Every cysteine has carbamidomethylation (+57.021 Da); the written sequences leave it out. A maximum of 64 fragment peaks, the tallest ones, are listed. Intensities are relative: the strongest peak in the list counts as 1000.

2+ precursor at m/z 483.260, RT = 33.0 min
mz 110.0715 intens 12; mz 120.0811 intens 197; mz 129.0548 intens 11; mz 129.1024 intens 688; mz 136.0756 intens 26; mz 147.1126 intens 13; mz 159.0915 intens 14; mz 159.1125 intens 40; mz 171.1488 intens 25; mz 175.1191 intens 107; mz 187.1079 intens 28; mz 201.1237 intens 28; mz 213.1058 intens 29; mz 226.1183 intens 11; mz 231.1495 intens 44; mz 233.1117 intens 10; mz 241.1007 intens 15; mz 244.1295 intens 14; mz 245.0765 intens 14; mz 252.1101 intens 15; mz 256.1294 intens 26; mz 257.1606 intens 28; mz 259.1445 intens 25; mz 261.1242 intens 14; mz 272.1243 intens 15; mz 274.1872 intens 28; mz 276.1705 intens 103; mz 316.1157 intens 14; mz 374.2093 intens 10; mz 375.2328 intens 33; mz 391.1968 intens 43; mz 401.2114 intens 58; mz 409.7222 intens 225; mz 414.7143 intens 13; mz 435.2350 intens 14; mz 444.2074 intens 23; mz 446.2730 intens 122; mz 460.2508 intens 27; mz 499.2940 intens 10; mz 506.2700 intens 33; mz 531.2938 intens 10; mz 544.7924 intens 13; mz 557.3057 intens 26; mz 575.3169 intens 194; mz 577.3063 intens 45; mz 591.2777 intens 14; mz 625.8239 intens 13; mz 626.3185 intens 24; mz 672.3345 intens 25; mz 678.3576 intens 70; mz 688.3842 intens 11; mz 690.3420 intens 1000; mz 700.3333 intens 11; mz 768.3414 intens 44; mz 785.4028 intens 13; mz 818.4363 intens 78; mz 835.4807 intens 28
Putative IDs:
1) FKDEATVR | good
Monoisotopic mass: 964.4978 Da; Matched intensity: 63%; Organism: Homo sapiens; Observed mass: 964.505 Da
Peak labels:
mz 110.0715 intens 12 [?]; mz 120.0811 intens 197 [F immonium]; mz 129.0548 intens 11 [?]; mz 129.1024 intens 688 [?]; mz 136.0756 intens 26 [?]; mz 147.1126 intens 13 [?]; mz 159.0915 intens 14 [?]; mz 159.1125 intens 40 [?]; mz 171.1488 intens 25 [?]; mz 175.1191 intens 107 [y1]; mz 187.1079 intens 28 [?]; mz 201.1237 intens 28 [TV internal]; mz 213.1058 intens 29 [?]; mz 226.1183 intens 11 [?]; mz 231.1495 intens 44 [?]; mz 233.1117 intens 10 [?]; mz 241.1007 intens 15 [?]; mz 244.1295 intens 14 [KD internal]; mz 245.0765 intens 14 [DE internal]; mz 252.1101 intens 15 [b4-NH3(2+)]; mz 256.1294 intens 26 [?]; mz 257.1606 intens 28 [y2-NH3]; mz 259.1445 intens 25 [b2-NH3]; mz 261.1242 intens 14 [?]; mz 272.1243 intens 15 [?]; mz 274.1872 intens 28 [y2]; mz 276.1705 intens 103 [b2]; mz 316.1157 intens 14 [DEA internal]; mz 374.2093 intens 10 [?]; mz 375.2328 intens 33 [y3]; mz 391.1968 intens 43 [b3]; mz 401.2114 intens 58 [y7-NH3(2+)]; mz 409.7222 intens 225 [y7(2+)]; mz 414.7143 intens 13 [?]; mz 435.2350 intens 14 [?]; mz 444.2074 intens 23 [KDEA internal]; mz 446.2730 intens 122 [y4]; mz 460.2508 intens 27 [?]; mz 499.2940 intens 10 [?]; mz 506.2700 intens 33 [?]; mz 531.2938 intens 10 [?]; mz 544.7924 intens 13 [?]; mz 557.3057 intens 26 [y5-H2O]; mz 575.3169 intens 194 [y5]; mz 577.3063 intens 45 [?]; mz 591.2777 intens 14 [b5]; mz 625.8239 intens 13 [?]; mz 626.3185 intens 24 [?]; mz 672.3345 intens 25 [y6-H2O]; mz 678.3576 intens 70 [?]; mz 688.3842 intens 11 [?]; mz 690.3420 intens 1000 [y6]; mz 700.3333 intens 11 [?]; mz 768.3414 intens 44 [?]; mz 785.4028 intens 13 [?]; mz 818.4363 intens 78 [y7]; mz 835.4807 intens 28 [?]

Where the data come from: The sample material stems from Homo sapiens. Fragmentation by HCD.